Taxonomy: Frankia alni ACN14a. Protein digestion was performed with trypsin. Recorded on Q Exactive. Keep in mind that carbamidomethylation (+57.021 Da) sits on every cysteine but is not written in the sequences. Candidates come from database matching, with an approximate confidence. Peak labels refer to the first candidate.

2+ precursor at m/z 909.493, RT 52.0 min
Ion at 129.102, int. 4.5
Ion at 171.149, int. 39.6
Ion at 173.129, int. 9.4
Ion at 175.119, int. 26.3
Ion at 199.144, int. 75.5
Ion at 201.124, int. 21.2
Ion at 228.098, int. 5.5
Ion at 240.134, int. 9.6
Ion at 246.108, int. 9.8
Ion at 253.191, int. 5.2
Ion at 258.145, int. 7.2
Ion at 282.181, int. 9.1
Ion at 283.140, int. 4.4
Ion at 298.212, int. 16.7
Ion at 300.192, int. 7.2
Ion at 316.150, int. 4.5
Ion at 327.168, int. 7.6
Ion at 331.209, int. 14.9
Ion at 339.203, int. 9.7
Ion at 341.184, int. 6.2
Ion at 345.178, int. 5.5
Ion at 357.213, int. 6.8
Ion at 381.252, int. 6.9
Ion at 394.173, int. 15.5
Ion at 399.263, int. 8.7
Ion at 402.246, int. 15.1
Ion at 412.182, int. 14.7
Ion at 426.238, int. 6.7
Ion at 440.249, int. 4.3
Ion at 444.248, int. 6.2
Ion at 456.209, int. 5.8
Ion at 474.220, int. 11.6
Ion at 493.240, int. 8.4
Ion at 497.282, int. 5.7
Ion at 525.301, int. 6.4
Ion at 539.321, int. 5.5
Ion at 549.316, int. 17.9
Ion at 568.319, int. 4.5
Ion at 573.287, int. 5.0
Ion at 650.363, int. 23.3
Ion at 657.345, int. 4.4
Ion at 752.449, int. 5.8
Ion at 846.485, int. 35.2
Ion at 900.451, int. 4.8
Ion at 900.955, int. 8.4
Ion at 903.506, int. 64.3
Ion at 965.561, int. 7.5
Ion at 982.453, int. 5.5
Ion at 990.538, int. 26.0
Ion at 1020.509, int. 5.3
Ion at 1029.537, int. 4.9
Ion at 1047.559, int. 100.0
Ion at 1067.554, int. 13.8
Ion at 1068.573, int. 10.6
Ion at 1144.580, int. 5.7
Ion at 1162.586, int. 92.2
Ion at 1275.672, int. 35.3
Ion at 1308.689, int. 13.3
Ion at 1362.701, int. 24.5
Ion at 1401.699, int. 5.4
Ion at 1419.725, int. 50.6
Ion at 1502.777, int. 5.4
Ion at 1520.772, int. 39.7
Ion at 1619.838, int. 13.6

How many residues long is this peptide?
19 residues in total.

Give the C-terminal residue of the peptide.
R (arginine).

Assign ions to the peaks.
y1	175.119
y3	331.209
y4	402.246
y5	549.316
y6	650.363
y8	846.485
y9	903.506
y10	990.538
y11	1047.559
y12	1162.586
y13	1275.672
y14	1362.701
y15	1419.725
y16	1520.772
y17	1619.838
b2	199.144
b3	298.212
b4	399.263
y12-18	1144.580
y12-17^2	573.287
b4-18	381.252
b6-18	525.301
a2	171.149
int VT-28	173.129
int VT	201.124
int TGS-18	228.098
int VTG-18	240.134
int TGS	246.108
int VTG	258.145
int VVT-18	282.181
int VVT	300.192
int SLD	316.150
int SGPV	341.184
int VTGS	345.178
int VVTG	357.213

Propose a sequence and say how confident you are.
VVVTGSLDGSGPVTFAGVR (high)

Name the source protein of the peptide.
Transport associated protein (FRAAL6074, Q0RCX6), residues 80 to 98.

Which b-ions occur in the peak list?
b2, b3 and b4.

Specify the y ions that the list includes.
y1, y3, y4, y5, y6, y8, y9, y10, y11, y12, y13, y14, y15, y16 and y17.